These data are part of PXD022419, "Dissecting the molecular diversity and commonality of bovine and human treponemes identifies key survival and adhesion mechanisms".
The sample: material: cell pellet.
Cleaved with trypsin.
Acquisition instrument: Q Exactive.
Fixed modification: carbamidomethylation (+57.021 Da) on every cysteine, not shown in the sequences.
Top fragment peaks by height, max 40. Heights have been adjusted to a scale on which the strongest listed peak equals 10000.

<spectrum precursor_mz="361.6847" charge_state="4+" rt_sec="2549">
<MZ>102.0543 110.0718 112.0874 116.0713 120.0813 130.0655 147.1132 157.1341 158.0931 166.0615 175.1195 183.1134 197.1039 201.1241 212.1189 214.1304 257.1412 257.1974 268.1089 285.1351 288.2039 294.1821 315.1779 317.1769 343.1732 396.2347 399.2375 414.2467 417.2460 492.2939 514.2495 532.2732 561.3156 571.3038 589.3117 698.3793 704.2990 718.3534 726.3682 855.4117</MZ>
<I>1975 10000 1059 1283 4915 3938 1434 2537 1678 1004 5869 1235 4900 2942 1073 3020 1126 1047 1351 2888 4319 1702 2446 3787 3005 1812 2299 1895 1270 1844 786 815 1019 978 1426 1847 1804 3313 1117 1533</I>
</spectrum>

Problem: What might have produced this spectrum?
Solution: GREVFHWDELR (99%)

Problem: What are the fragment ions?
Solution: {"y1": 175.1195, "y2": 288.2039, "y3": 417.2460, "y4": 532.2732, "y5": 718.3534, "y6": 855.4117, "b2": 214.1304, "b3": 343.1732, "b5": 589.3117, "b6": 726.3682, "y1-NH3": 158.0931, "y3-H2O": 399.2375, "b2-NH3": 197.1039, "b5-H2O": 571.3038, "a3": 315.1779, "a5": 561.3156, "a6": 698.3793, "internal FH-CO": 257.1412, "internal FH": 285.1351, "immonium E": 102.0543, "immonium H": 110.0718, "immonium R-NH3": 112.0874, "immonium F": 120.0813}

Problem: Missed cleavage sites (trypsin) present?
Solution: Missed after R2; count 1.

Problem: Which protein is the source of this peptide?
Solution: Aldehyde oxidase/xanthine dehydrogenase a/b hammerhead domain-containing protein (HMPREF9195_01260, A0AA87TGM8, Treponema medium), residues 421 to 431.

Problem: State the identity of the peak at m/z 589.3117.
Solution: m/z 589.3117 = b5; the first 5 residues (GREVF), charge 1+.